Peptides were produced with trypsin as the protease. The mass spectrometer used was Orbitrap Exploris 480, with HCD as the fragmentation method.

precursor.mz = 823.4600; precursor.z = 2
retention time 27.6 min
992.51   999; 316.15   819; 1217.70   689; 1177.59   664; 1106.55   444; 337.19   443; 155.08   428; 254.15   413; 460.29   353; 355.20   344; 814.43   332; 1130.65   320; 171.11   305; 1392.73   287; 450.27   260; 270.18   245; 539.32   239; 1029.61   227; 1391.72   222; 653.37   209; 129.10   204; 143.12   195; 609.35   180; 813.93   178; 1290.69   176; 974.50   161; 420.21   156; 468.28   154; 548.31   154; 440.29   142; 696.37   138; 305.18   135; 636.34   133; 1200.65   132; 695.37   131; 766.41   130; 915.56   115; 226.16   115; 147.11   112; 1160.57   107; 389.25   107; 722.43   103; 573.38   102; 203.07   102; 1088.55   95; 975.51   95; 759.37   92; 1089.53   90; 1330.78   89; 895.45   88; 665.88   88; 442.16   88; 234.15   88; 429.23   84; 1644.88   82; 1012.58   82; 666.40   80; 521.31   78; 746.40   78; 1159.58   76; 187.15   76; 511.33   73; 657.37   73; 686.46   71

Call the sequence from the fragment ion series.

Given a precursor m/z of 823.4600 and a charge of 2+, the neutral mass equals 1644.905 Da.

Here is the y series, read from the C-terminus and starting from water plus a proton (19.018):
y1 147.11: +128.09 = K
y3 389.25: +242.14 = a gap (could be E + L/I, or K + N, in either order)
y4 460.29: +71.04 = A
y5 573.38: +113.09 = L/I
y6 686.46: +113.08 = L/I
y8 915.56: +229.10 = a gap (could be Q + T, in either order)
y9 1029.61: +114.05 = N
y10 1130.65: +101.04 = T
y11 1217.70: +87.05 = S
y12 1330.78: +113.08 = L/I
Remainder from the last y ion to MH+: 315.13 = a gap (could be E + W, in either order)

b series (read from the N-terminus; start 1.007, a proton):
b2 203.07: +202.06 = a gap (could be A + M, or C + V, or D + S, in either order)
b3 316.15: +113.08 = L/I
b4 429.23: +113.08 = L/I

Combined: [gap 202.06]LLSTN[gap 229.10]LLA[gap 242.14]K. These steps give only the mass of each gap. Leu and Ile weigh the same, so both are written L.

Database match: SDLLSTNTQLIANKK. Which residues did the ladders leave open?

The gap of 202.06 is SD, calculated 202.059.
The gap of 229.10 is TQ, calculated 229.106.
The gap of 242.14 is NK, calculated 242.138.
The peptide's calculated mass is 1644.905 Da.

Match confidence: probable
Annotation:
316.15 → b3
1217.70 → y11
460.29 → y4
1130.65 → y10
1029.61 → y9
129.10 → y1-H2O
609.35 → y11^2+
1200.65 → y11-NH3
915.56 → y8
147.11 → y1
389.25 → y3
722.43 → y13^2+
573.38 → y5
203.07 → b2
1330.78 → y12
665.88 → y12^2+
429.23 → b4
1012.58 → y9-NH3
657.37 → y12-NH3^2+
686.46 → y6